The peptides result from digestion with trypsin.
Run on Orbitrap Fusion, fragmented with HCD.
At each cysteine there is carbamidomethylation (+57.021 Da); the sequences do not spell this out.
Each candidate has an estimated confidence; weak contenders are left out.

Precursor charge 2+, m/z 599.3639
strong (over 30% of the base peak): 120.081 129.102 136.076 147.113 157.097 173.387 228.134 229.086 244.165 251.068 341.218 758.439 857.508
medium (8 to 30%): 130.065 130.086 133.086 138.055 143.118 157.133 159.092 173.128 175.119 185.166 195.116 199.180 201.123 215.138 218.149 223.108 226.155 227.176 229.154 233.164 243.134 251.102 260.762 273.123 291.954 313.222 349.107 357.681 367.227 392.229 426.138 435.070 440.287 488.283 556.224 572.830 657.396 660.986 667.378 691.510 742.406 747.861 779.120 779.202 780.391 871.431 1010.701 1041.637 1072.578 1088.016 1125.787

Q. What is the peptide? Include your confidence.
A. (carb)-IALVTSGGIVPK
Conf.: probable

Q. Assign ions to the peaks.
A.
y1: 147.113
y2: 244.165
y7: 657.396
y8: 758.439
y9: 857.508
y11: 1041.637
b1: 157.097
b2: 228.134
b3: 341.218
b4: 440.287
b8: 742.406
y1-NH3: 130.086
y2-H2O: 226.155
b7-H2O: 667.378
a1: 129.102
a3: 313.222
int VT-CO: 173.128
int VT: 201.123

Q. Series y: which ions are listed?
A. y1, y2, y7, y8, y9 and y11.